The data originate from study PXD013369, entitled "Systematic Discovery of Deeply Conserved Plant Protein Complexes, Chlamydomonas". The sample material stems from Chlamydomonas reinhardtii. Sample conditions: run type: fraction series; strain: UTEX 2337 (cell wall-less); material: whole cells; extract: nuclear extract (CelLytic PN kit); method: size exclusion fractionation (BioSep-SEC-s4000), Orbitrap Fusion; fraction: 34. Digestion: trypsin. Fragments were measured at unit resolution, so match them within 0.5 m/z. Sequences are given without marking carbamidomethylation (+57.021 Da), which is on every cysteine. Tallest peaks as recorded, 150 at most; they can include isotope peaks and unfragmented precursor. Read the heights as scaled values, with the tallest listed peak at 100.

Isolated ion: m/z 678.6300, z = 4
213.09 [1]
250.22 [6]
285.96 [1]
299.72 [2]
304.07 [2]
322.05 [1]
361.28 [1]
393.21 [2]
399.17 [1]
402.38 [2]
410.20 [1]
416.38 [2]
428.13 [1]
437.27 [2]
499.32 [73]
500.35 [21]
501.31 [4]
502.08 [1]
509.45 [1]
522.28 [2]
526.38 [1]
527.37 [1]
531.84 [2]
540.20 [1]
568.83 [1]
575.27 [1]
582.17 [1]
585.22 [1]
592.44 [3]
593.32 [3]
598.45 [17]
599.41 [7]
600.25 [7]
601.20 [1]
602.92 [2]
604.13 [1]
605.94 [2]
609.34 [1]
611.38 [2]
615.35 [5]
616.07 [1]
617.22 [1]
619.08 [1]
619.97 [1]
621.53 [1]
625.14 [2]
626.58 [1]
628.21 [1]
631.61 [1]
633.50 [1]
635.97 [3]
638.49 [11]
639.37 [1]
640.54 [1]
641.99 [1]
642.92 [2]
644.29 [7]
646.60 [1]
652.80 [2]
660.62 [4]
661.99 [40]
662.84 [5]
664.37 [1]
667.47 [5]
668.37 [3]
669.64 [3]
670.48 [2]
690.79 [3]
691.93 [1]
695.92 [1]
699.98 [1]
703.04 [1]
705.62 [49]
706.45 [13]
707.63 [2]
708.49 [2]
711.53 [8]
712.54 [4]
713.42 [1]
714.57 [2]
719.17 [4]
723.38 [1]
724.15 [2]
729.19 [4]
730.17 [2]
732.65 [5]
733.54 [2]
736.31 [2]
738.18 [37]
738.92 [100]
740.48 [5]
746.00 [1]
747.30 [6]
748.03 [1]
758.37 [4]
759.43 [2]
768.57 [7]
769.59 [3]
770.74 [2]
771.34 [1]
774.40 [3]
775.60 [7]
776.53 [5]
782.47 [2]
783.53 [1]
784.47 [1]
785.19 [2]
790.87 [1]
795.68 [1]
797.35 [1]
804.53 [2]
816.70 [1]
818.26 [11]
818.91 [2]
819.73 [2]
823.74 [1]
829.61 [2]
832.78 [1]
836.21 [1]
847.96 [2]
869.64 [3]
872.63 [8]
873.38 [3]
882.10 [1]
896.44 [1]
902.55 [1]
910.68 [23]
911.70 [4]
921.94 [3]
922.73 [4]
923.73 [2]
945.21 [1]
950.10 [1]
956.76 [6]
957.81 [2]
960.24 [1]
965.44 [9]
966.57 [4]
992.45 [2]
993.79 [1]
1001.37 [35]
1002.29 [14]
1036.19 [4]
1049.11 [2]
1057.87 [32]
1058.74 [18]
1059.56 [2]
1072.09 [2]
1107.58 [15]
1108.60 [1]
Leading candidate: VLELAHIAANKNTVPGDVSALVPGGLR
Posterior probability: 0.90
Precursor mass error: -8.1 ppm | Intensity explained: 39% | Protein match: Serine hydroxymethyltransferase (shmt, Q8W4V3) | Position in protein: 411-437 | Protein's organism: Chlamydomonas reinhardtii | Precursor neutral mass: 2710.491 Da | Order not fixed by the main ion series: V1-V14, P15-D17, P23-R27
Assigned peaks:
* 499.32 = y5
* 500.35 = y5 isotope
* 598.45 = y6
* 599.41 = y6 isotope
* 705.62 = b21 3+
* 711.53 = y7
* 712.54 = y7 isotope
* 738.18 = b14 2+
* 782.47 = y8
* 783.53 = y8 isotope
* 829.61 = b8-H2O
* 869.64 = y9
* 872.63 = b17 2+
* 965.44 = b19 2+
* 1001.37 = b20 2+
* 1057.87 = b21 2+
* 1107.58 = b22 2+